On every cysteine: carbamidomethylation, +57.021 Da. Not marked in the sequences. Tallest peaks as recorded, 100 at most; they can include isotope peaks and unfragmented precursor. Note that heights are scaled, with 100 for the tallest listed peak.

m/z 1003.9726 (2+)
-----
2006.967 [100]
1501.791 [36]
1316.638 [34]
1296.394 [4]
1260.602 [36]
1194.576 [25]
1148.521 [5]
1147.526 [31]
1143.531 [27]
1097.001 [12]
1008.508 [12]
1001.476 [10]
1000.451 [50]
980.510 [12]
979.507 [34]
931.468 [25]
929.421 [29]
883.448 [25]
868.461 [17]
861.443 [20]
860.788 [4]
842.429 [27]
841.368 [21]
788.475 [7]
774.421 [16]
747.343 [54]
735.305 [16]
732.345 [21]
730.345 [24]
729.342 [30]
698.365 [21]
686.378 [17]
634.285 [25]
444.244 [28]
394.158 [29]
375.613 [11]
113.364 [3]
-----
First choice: SSETTQLLFAACFFQEK, 0.90
PTMs: only the fixed ones; Formula: C90H135N21O29S; Calculated monoisotopic mass: 2005.9455 Da; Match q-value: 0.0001; Organism: Flavobacterium johnsoniae
Assigned peaks: 444.244 [int. TTQL], 729.342 [b7-H2O], 730.345 [b7-H2O M+1], 747.343 [b7], 841.368 [y6-NH3], 842.429 [b8-H2O], 929.421 [y7], 1000.451 [y8], 1147.526 [y9], 1148.521 [y9 M+1], 1260.602 [y10]

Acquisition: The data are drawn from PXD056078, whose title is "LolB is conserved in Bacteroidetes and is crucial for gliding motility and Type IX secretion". This sample is of Flavobacterium johnsoniae origin. The proteins had been digested by trypsin. MS instrument: timsTOF Pro.